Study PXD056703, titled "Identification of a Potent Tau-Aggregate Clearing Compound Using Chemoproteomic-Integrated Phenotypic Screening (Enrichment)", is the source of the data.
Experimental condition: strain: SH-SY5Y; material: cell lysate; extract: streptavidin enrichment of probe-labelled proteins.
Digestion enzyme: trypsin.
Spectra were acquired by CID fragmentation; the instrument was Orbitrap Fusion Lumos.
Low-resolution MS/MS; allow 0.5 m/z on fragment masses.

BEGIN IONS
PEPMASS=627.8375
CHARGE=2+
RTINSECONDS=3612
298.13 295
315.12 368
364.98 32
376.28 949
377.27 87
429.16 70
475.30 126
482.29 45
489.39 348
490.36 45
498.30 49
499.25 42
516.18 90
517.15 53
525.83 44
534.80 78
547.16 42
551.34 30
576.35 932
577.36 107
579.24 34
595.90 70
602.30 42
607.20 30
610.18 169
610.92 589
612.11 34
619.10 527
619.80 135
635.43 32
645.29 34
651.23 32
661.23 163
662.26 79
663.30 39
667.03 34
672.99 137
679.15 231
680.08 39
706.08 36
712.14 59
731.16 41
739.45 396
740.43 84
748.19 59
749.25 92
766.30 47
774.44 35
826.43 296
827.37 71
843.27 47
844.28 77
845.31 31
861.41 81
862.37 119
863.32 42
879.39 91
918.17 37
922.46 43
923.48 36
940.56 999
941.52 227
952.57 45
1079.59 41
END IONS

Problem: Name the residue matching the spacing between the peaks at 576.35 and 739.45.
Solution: The interval measures 163.10 and matches tyrosine (Y), residue mass 163.06.

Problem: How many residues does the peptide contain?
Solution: 8 residues long.

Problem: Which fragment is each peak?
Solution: y1 +K[+229.1629] 376.28 | y2 +I 489.39 | y3 +S 576.35 | y4 +Y 739.45 | y5 +S 826.43 | y6 +N 940.56 | y7^2 +Q 534.80 | b2 +WQ 315.12 | b3 +N 429.16 | b4 +S 516.18 | b5 +Y 679.15 | b6 +S 766.30 | b7 +I 879.39 | y6-18 922.46 | b2-17 298.13 | b5-18 661.23 | b6-18 748.19 | b6-17 749.25 | b7-18 861.41 | b7-17 862.37 | a5 651.23 | precursor-18^2 619.10 | precursor-17^2 619.80 | y1 isotope 377.27 | y2 isotope 490.36 | y3 isotope 577.36 | b5 isotope 680.08 | y4 isotope 740.43 | y5 isotope 827.37 | b7-17 isotope 863.32 | y6 isotope 941.52

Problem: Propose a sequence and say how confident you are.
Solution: WQNSYSIK[+229.1629]
P(correct): 99%
Also possible: n/a

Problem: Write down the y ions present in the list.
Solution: y1, y2, y3, y4, y5, y6 and y7.

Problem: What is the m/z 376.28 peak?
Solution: The peak at m/z 376.28 is assigned to y1, which represents the last residue (K), charge 1+.

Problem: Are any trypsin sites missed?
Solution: No missed sites.